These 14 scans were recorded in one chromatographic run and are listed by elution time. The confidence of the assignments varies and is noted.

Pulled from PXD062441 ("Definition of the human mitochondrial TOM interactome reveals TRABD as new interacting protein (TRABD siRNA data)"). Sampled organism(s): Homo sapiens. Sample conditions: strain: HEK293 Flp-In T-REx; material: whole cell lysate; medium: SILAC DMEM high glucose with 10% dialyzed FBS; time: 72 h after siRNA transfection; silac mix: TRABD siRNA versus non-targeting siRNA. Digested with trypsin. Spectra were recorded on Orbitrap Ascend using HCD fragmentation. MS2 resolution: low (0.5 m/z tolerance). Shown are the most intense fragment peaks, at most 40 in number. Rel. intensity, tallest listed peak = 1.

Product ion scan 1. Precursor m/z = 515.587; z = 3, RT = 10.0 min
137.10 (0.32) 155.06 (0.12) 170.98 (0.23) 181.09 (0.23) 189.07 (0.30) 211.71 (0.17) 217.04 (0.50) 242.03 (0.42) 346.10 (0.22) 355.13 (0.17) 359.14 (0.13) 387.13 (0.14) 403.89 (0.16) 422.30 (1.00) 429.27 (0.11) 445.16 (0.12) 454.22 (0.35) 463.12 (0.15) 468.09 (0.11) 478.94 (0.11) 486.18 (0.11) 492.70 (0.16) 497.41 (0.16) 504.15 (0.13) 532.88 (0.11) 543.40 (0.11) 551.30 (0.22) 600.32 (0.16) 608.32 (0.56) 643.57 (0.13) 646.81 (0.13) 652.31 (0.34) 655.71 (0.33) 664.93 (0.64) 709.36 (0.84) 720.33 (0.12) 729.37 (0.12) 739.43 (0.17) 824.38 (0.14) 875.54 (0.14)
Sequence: SEENTK(+8.01)EEK(+8.01)PDSK(+8.01)
Est. probability: 0.99
PTMs: a heavy SILAC label on K6, a heavy SILAC label on K9 and a heavy SILAC label on K13 | Calculated monoisotopic mass: 1543.7428 Da
Interpreted peaks: [(155.06, "y1"), (242.03, "y2"), (454.22, "y4"), (492.70, "y8^2"), (543.40, "y9^2"), (600.32, "y10^2"), (664.93, "y11^2"), (729.37, "y12^2"), (217.04, "b2"), (346.10, "b3"), (652.31, "b11^2"), (137.10, "y1-H2O"), (189.07, "a2")]

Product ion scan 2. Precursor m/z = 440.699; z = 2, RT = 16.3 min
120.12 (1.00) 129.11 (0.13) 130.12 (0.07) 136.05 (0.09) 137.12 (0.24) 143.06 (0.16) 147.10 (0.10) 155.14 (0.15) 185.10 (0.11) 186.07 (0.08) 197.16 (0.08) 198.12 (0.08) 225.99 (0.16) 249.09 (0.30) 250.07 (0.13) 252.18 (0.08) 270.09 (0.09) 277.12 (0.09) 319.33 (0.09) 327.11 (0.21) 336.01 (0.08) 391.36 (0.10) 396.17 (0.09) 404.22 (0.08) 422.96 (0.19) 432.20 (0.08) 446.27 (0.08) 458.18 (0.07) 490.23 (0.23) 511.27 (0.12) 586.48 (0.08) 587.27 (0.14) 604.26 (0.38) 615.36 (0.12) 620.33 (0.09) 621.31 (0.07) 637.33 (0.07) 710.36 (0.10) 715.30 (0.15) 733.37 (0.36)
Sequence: FENYGDK(+8.01)
Est. probability: 0.99
PTMs: a heavy SILAC label on K7 | Calculated monoisotopic mass: 879.3854 Da | Organism: Homo sapiens
Interpreted peaks: [(155.14, "y1"), (270.09, "y2"), (327.11, "y3"), (490.23, "y4"), (604.26, "y5"), (733.37, "y6"), (277.12, "b2"), (137.12, "y1-H2O"), (252.18, "y2-H2O"), (587.27, "y5-NH3"), (715.30, "y6-H2O"), (249.09, "a2"), (136.05, "immonium Y")]

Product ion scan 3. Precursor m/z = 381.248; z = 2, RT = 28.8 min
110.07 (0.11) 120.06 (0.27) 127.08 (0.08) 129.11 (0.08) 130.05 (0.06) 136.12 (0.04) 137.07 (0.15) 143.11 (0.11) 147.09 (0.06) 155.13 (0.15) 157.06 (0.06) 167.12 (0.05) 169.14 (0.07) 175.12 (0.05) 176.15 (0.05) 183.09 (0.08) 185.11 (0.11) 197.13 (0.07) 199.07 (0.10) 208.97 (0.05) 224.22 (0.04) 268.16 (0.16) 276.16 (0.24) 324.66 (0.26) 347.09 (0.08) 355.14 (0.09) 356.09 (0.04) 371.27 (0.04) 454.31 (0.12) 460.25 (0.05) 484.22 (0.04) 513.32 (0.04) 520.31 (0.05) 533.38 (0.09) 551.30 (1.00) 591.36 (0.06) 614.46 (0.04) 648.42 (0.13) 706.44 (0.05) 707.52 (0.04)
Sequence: IPPVAVR(+10.01)
Est. probability: 0.98
PTMs: a heavy SILAC label on R7 | Calculated monoisotopic mass: 760.4835 Da
Interpreted peaks: [(185.11, "y1"), (355.14, "y3"), (454.31, "y4"), (551.30, "y5"), (276.16, "y5^2"), (648.42, "y6"), (324.66, "y6^2"), (167.12, "y1-H2O"), (533.38, "y5-H2O"), (460.25, "b5-H2O"), (183.09, "a2")]

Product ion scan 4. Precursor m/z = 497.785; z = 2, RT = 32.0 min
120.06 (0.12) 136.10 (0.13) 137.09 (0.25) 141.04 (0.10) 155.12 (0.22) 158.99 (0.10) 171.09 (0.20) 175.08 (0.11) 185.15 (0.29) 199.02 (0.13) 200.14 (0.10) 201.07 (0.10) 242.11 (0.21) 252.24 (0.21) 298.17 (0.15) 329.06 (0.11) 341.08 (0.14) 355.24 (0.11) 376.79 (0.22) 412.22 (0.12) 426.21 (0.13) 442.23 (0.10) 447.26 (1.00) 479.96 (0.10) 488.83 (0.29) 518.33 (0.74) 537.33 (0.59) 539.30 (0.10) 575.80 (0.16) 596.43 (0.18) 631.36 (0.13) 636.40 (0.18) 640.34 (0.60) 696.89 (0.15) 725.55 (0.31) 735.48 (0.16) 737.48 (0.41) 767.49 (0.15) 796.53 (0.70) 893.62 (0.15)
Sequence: TPAEQLLSK(+8.01)
Est. probability: 0.99
PTMs: a heavy SILAC label on K9 | Calculated monoisotopic mass: 993.5586 Da | Organism: Homo sapiens
Interpreted peaks: [(155.12, "y1"), (355.24, "y3"), (596.43, "y5"), (725.55, "y6"), (796.53, "y7"), (893.62, "y8"), (447.26, "y8^2"), (199.02, "b2"), (640.34, "b6"), (137.09, "y1-H2O"), (252.24, "b3-H2O"), (735.48, "b7-H2O"), (171.09, "a2"), (242.11, "y2 or a3"), (488.83, "precursor-H2O^2")]

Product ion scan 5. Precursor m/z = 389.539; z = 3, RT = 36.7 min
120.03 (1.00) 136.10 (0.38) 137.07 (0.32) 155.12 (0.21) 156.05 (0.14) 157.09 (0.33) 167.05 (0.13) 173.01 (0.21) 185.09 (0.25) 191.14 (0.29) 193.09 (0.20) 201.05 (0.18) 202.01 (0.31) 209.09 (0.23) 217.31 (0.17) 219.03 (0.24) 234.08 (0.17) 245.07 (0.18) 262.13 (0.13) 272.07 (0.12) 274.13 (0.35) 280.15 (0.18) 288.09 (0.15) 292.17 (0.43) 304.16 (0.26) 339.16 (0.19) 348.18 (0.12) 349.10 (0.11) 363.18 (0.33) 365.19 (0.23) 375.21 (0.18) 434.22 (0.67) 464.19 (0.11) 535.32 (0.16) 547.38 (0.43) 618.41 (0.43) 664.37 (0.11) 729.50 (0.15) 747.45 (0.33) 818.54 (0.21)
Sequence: SNFAEALAAHK(+8.01)
Est. probability: 0.99
PTMs: a heavy SILAC label on K11 | Calculated monoisotopic mass: 1165.5971 Da | Organism: Homo sapiens
Interpreted peaks: [(155.12, "y1"), (292.17, "y2"), (363.18, "y3"), (434.22, "y4"), (547.38, "y5"), (618.41, "y6"), (747.45, "y7"), (818.54, "y8"), (202.01, "b2"), (365.19, "y7-H2O^2"), (185.09, "b2-NH3"), (274.13, "y5^2 or y2-H2O"), (120.03, "immonium F")]

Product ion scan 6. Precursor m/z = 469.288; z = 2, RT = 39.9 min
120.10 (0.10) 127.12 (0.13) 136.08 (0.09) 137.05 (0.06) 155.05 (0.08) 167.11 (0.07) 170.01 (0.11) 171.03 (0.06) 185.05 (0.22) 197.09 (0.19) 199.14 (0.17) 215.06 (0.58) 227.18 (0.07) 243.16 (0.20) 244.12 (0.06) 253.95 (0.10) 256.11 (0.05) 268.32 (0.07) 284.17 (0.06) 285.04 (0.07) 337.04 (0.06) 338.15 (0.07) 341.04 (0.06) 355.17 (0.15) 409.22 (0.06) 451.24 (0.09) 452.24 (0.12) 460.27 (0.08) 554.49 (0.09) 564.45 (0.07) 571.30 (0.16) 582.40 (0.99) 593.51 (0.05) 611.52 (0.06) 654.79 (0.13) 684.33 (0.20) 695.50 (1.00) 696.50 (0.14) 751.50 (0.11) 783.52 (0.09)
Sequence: EIIINAVR(+10.01)
Est. probability: 0.99
PTMs: a heavy SILAC label on R8 | Calculated monoisotopic mass: 936.5632 Da | Organism: Homo sapiens
Interpreted peaks: [(185.05, "y1"), (284.17, "y2"), (355.17, "y3"), (582.40, "y5"), (695.50, "y6"), (243.16, "b2"), (167.11, "y1-H2O"), (452.24, "y4-NH3"), (564.45, "y5-H2O"), (451.24, "b4-H2O"), (215.06, "a2"), (460.27, "precursor-H2O^2"), (696.50, "y6 isotope")]

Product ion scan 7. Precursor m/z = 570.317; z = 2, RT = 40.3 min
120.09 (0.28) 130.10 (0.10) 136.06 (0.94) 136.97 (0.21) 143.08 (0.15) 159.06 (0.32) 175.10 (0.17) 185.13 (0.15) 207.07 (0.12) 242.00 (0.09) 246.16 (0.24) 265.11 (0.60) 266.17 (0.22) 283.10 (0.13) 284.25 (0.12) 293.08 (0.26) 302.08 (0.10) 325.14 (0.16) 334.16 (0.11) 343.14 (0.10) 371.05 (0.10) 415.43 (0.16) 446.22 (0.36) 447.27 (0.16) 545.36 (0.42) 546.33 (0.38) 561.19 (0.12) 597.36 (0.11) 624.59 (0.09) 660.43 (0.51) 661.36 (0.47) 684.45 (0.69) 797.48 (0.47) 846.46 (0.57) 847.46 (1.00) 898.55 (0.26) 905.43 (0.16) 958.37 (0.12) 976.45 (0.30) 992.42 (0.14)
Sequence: GALTLSSPEVR(+10.01)
Est. probability: 0.99
PTMs: a heavy SILAC label on R11 | Calculated monoisotopic mass: 1138.6222 Da | Organism: Homo sapiens
Interpreted peaks: [(185.13, "y1"), (597.36, "y5"), (684.45, "y6"), (797.48, "y7"), (898.55, "y8"), (242.00, "b3"), (343.14, "b4"), (325.14, "b4-H2O"), (561.19, "precursor-H2O^2")]

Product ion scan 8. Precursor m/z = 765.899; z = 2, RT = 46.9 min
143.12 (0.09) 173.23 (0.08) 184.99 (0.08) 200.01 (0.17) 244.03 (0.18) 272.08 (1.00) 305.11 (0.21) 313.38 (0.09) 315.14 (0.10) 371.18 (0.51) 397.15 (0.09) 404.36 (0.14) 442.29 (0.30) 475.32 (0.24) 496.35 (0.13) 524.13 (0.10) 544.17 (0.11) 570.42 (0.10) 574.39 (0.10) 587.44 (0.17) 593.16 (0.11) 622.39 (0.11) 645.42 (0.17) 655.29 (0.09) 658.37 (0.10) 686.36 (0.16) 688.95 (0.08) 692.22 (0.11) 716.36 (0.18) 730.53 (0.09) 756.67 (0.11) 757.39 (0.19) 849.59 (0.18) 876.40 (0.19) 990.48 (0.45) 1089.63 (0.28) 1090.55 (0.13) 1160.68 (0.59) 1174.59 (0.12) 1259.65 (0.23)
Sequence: (+57.02)-VDVAVNC(+57.02)AGIAVASK
Est. probability: 0.65
Interpreted peaks: [(305.11, "y3"), (404.36, "y4"), (475.32, "y5"), (645.42, "y7"), (716.36, "y8"), (876.40, "y9"), (990.48, "y10"), (1089.63, "y11"), (1160.68, "y12"), (1259.65, "y13"), (272.08, "b2"), (371.18, "b3"), (442.29, "b4"), (655.29, "b6"), (570.42, "y6-H2O"), (244.03, "a2"), (1090.55, "y11 isotope")]

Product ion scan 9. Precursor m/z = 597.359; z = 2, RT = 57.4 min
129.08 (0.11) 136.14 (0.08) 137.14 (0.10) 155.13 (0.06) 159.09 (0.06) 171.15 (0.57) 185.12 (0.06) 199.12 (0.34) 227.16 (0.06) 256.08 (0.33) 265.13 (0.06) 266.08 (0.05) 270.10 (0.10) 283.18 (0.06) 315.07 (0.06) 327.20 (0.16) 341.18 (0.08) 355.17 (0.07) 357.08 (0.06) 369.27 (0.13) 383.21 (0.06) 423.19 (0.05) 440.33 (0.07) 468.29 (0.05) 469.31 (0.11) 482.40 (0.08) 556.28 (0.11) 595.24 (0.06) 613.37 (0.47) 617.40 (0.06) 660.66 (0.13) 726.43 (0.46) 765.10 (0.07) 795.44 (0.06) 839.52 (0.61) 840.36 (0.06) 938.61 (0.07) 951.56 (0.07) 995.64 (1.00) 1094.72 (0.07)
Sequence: VVGVLLGSWQK(+8.01)
Est. probability: 0.99
PTMs: a heavy SILAC label on K11 | Calculated monoisotopic mass: 1192.7059 Da | Organism: Homo sapiens
Interpreted peaks: [(155.13, "y1"), (283.18, "y2"), (469.31, "y3"), (556.28, "y4"), (613.37, "y5"), (726.43, "y6"), (839.52, "y7"), (938.61, "y8"), (995.64, "y9"), (1094.72, "y10"), (199.12, "b2"), (256.08, "b3"), (355.17, "b4"), (468.29, "b5"), (137.14, "y1-H2O"), (265.13, "y2-H2O"), (595.24, "y5-H2O"), (171.15, "a2"), (327.20, "a4"), (440.33, "a5"), (159.09, "immonium W"), (840.36, "y7 isotope")]

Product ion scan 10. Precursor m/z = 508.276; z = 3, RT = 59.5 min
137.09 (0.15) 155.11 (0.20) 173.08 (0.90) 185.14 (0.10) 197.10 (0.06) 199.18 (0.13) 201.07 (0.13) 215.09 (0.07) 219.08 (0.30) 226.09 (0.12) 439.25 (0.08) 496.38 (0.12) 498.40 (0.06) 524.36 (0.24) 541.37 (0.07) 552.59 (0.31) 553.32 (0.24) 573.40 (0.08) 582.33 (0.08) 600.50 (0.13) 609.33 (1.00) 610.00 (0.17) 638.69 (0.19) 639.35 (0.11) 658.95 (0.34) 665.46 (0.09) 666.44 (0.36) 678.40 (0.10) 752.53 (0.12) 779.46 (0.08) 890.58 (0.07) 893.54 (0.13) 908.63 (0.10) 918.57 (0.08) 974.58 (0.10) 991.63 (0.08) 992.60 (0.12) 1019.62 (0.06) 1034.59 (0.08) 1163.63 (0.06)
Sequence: FVIEENLHC(+57.02)IIK(+8.01)
Est. probability: 0.99
PTMs: carbamidomethylation on C9 and a heavy SILAC label on K12 | Calculated monoisotopic mass: 1521.8105 Da | Organism: Homo sapiens
Interpreted peaks: [(155.11, "y1"), (541.37, "y4"), (678.40, "y5"), (1034.59, "y8"), (1163.63, "y9"), (582.33, "y9^2"), (638.69, "y10^2"), (137.09, "y1-H2O"), (524.36, "y4-NH3"), (573.40, "y9-H2O^2"), (219.08, "a2")]

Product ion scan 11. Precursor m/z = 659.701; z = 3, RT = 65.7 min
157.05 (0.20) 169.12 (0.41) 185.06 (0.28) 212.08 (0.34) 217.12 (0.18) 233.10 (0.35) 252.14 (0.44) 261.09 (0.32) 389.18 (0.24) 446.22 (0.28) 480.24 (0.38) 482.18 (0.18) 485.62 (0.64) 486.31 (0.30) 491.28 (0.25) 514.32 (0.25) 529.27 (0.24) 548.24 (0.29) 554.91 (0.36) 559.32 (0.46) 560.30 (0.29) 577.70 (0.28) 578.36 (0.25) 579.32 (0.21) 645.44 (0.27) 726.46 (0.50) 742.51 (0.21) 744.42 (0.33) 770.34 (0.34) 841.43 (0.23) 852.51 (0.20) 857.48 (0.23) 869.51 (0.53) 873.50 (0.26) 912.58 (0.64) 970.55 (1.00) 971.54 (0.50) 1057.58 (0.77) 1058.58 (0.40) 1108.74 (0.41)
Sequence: IGPYQPNVPVGIDYVIPK(+8.01)
Est. probability: 0.90
PTMs: a heavy SILAC label on K18 | Calculated monoisotopic mass: 1976.0862 Da | Organism: Homo sapiens
Interpreted peaks: [(252.14, "y2"), (742.51, "y6"), (912.58, "y8"), (1108.74, "y10"), (554.91, "y10^2"), (559.32, "b5"), (770.34, "b7"), (869.51, "b8"), (852.51, "b8-NH3"), (841.43, "a8")]

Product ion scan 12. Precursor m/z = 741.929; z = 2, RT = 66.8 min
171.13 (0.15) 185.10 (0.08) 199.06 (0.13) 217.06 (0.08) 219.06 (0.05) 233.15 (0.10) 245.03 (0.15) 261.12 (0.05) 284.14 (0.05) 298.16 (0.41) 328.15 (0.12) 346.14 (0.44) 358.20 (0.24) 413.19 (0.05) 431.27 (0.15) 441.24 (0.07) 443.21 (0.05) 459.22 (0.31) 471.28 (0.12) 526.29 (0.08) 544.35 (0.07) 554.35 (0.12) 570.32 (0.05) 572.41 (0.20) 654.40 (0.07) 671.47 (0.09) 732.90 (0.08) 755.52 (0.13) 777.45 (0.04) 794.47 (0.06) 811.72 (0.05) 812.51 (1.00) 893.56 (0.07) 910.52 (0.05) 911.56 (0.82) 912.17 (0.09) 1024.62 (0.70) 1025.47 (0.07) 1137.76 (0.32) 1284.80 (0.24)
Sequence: TPFLLVGTQIDLR(+10.01)
Est. probability: 0.99
PTMs: a heavy SILAC label on R13 | Calculated monoisotopic mass: 1481.8481 Da | Organism: Homo sapiens
Interpreted peaks: [(185.10, "y1"), (298.16, "y2"), (413.19, "y3"), (526.29, "y4"), (654.40, "y5"), (755.52, "y6"), (812.51, "y7"), (911.56, "y8"), (1024.62, "y9"), (1137.76, "y10"), (1284.80, "y11"), (199.06, "b2"), (346.14, "b3"), (459.22, "b4"), (572.41, "b5"), (671.47, "b6"), (794.47, "y7-H2O"), (893.56, "y8-H2O"), (328.15, "b3-H2O"), (441.24, "b4-H2O"), (554.35, "b5-H2O"), (171.13, "a2"), (431.27, "a4"), (544.35, "a5"), (732.90, "precursor-H2O^2"), (1025.47, "y9 isotope")]

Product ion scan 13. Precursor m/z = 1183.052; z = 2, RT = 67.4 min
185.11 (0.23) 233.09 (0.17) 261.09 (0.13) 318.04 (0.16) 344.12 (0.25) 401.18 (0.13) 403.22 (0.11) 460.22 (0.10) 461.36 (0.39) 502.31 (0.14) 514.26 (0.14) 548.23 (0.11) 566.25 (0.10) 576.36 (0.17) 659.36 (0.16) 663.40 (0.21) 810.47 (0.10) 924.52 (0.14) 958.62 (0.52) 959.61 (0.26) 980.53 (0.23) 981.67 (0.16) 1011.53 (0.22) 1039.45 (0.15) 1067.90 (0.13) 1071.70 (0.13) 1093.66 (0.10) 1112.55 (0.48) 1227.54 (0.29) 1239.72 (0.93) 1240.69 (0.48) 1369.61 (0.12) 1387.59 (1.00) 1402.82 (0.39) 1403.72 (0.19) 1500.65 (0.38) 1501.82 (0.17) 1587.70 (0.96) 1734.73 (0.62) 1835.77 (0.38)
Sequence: VLGPYTFSIC(+57.02)DTSNFSDYIR(+10.01)
Est. probability: 0.99
PTMs: carbamidomethylation on C10 and a heavy SILAC label on R20 | Calculated monoisotopic mass: 2364.0972 Da | Organism: Homo sapiens
Interpreted peaks: [(185.11, "y1"), (461.36, "y3"), (576.36, "y4"), (663.40, "y5"), (810.47, "y6"), (924.52, "y7"), (1011.53, "y8"), (1112.55, "y9"), (1227.54, "y10"), (1387.59, "y11"), (1500.65, "y12"), (1587.70, "y13"), (1734.73, "y14"), (1835.77, "y15"), (1369.61, "y11-H2O"), (1039.45, "y17-H2O^2"), (502.31, "a5"), (1501.82, "y12 isotope")]

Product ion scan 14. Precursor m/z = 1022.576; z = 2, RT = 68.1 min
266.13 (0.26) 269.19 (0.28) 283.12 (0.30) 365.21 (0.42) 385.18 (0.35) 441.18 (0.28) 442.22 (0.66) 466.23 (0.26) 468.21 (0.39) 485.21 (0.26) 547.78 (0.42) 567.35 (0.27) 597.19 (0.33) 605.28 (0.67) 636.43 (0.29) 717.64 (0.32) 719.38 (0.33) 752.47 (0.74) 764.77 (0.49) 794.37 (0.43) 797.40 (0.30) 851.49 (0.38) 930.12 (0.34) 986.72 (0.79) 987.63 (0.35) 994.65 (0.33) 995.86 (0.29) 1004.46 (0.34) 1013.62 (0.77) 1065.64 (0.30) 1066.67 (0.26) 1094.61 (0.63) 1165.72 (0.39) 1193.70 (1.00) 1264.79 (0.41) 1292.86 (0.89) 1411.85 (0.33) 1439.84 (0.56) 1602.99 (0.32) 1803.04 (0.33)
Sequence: K(+8.01)LELSDNIISGGLEVLAEK(+8.01)
Est. probability: 0.50
Interpreted peaks: [(468.21, "y4"), (567.35, "y5"), (266.13, "y2-H2O"), (1013.62, "precursor-H2O^2")]